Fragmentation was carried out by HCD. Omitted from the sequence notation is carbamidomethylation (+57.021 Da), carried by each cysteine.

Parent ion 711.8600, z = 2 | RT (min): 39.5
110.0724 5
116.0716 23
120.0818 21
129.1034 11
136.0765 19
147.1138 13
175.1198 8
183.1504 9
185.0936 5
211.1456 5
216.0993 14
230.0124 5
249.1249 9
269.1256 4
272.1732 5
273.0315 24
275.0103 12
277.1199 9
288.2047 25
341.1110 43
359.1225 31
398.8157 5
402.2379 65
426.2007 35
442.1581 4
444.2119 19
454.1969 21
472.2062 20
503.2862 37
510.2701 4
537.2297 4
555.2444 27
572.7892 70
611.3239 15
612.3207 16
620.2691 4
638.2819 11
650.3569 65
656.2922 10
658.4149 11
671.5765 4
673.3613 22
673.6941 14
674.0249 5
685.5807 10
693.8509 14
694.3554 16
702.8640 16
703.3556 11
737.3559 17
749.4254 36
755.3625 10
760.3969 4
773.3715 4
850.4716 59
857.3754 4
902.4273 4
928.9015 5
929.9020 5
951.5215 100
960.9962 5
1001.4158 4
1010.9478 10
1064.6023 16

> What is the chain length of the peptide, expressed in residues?
The peptide is 14 residues long.

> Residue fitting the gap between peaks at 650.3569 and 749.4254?
gap=99.0685; residue=valine (V); residue mass=99.0684

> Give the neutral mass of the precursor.
Result 1421.705 Da; calc: (m/z − 1.00728) × 2.

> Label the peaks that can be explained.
{"y1 +K": 147.1138, "y4 +PSA": 402.2379, "y5 +T": 503.2862, "y6 +F": 650.3569, "y7 +V": 749.4254, "y8 +T": 850.4716, "y9 +T": 951.5215, "y10 +I": 1064.6023, "b4": 359.1225, "b5 +I": 472.2062, "b8 +TTV": 773.3715, "y1-H2O": 129.1034, "b4-H2O": 341.1110, "b5-H2O": 454.1969, "b6-H2O": 555.2444, "b7-H2O": 656.2922, "b8-H2O": 755.3625, "b9-H2O": 902.4273, "a3": 216.0993, "a5": 444.2119, "precursor-H2O^2": 702.8640, "precursor-NH3^2": 703.3556, "internal PS": 185.0936, "internal FT": 249.1249, "Imm-F": 120.0818}

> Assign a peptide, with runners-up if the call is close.
EGGDITTVFTPSAK
Reliability: 0.99
Could also be: none